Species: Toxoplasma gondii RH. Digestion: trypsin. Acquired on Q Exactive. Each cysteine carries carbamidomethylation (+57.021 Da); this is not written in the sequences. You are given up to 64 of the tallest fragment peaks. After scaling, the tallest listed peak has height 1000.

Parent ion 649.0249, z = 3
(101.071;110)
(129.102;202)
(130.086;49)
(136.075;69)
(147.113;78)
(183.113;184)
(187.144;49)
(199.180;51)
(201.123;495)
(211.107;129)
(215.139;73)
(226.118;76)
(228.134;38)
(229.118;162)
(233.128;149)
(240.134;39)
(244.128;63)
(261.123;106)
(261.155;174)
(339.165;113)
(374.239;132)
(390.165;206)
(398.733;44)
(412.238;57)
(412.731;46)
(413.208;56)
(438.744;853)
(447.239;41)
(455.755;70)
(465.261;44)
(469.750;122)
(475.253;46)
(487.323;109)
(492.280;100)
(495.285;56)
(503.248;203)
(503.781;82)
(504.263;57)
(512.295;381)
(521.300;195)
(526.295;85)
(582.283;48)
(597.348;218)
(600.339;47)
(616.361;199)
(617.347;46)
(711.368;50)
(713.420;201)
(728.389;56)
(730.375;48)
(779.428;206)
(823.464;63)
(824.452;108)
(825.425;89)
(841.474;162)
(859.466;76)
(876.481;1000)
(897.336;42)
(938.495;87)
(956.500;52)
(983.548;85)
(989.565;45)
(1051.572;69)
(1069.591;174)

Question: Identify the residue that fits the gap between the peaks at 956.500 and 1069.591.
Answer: The difference is 113.091, which corresponds to leucine or isoleucine (L/I), residue mass 113.084.

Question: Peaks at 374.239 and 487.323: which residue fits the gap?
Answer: The spacing of 113.084 matches leucine or isoleucine (L/I), whose residue mass is 113.084.

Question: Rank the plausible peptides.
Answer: EVQKDKDLLPYEIINK, confident

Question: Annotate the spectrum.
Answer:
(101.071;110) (imm Q)
(129.102;202) (y1-H2O)
(130.086;49) (y1-NH3)
(136.075;69) (imm Y)
(147.113;78) (y1)
(183.113;184) (?)
(187.144;49) (?)
(199.180;51) (?)
(201.123;495) (a2)
(211.107;129) (b2-H2O)
(215.139;73) (?)
(226.118;76) (?)
(228.134;38) (internal VQ)
(229.118;162) (b2)
(233.128;149) (internal PY-CO)
(240.134;39) (?)
(244.128;63) (y2-NH3)
(261.123;106) (internal PY)
(261.155;174) (y2)
(339.165;113) (b3-H2O)
(374.239;132) (y3)
(390.165;206) (internal PYE)
(398.733;44) (?)
(412.238;57) (?)
(412.731;46) (?)
(413.208;56) (b7-H2O++)
(438.744;853) (y7++)
(447.239;41) (?)
(455.755;70) (?)
(465.261;44) (?)
(469.750;122) (b8-H2O++)
(475.253;46) (?)
(487.323;109) (y4)
(492.280;100) (?)
(495.285;56) (y8++)
(503.248;203) (internal LPYE)
(503.781;82) (?)
(504.263;57) (?)
(512.295;381) (?)
(521.300;195) (?)
(526.295;85) (b9-H2O++)
(582.283;48) (b5-H2O)
(597.348;218) (?)
(600.339;47) (y10-H2O++)
(616.361;199) (y5)
(617.347;46) (?)
(711.368;50) (b6-NH3)
(713.420;201) (?)
(728.389;56) (b6)
(730.375;48) (internal PYEIIN)
(779.428;206) (y6)
(823.464;63) (?)
(824.452;108) (?)
(825.425;89) (?)
(841.474;162) (?)
(859.466;76) (?)
(876.481;1000) (y7)
(897.336;42) (?)
(938.495;87) (b8-H2O)
(956.500;52) (b8)
(983.548;85) (?)
(989.565;45) (y8)
(1051.572;69) (b9-H2O)
(1069.591;174) (b9)

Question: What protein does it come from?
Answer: Chaperonin protein BiP (BN1205_095730, A0A0F7V8D8), residues 117 to 132.

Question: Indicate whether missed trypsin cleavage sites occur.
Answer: 2 missed, following K4 and K6.

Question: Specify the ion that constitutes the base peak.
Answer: Identity of m/z 876.481: y7 - the last 7 residues (PYEIINK), charge 1+.

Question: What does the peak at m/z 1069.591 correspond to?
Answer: m/z 1069.591 = b9; the first 9 residues (EVQKDKDLL), charge 1+.